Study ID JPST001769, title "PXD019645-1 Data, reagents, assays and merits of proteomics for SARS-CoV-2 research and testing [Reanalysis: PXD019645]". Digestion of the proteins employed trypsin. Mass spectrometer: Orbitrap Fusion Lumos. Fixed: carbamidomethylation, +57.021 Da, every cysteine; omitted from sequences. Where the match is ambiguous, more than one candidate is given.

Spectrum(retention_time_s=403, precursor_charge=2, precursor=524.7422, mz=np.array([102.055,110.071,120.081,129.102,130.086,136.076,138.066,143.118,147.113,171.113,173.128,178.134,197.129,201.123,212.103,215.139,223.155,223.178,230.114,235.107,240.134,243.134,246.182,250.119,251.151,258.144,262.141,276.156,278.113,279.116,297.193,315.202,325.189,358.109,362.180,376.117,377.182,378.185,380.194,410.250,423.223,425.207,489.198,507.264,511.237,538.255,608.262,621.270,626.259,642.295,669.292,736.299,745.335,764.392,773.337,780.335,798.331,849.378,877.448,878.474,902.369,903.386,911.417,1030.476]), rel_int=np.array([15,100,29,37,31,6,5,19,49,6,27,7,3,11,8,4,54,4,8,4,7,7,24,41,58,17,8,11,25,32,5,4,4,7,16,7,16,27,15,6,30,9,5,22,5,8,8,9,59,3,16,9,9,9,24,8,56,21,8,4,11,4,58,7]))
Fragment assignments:
147.113  y_1+ +K
276.156  y_2+ +E
423.223  y_3+ +F
538.255  y_4+ +D
669.292  y_5+ +M
798.331  y_6+ +E
911.417  y_7+ +L
251.151  b_2+ +HL
380.194  b_3+ +E
511.237  b_4+ +M
626.259  b_5+ +D
773.337  b_6+ +F
902.369  b_7+ +E
129.102  y_1-H2O+
130.086  y_1-NH3+
258.144  y_2-H2O+
780.335  y_6-H2O+
362.180  b_3-H2O+
223.155  a_2+
745.335  a_6+
215.139  int LE-CO
243.134  int LE
358.109  int EMD-H2O
376.117  int EMD
489.198  int LEMD
102.055  imm. E
110.071  imm. H
120.081  imm. F
Likeliest peptide: HLEMDFEK
P(correct): 99%
Also possible: none close
Molecular formula: C46H69N11O15S | Calculated mass: 1047.4695 Da | Mass error: +0.3 ppm | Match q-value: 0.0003 | Measured neutral mass: 1047.470 Da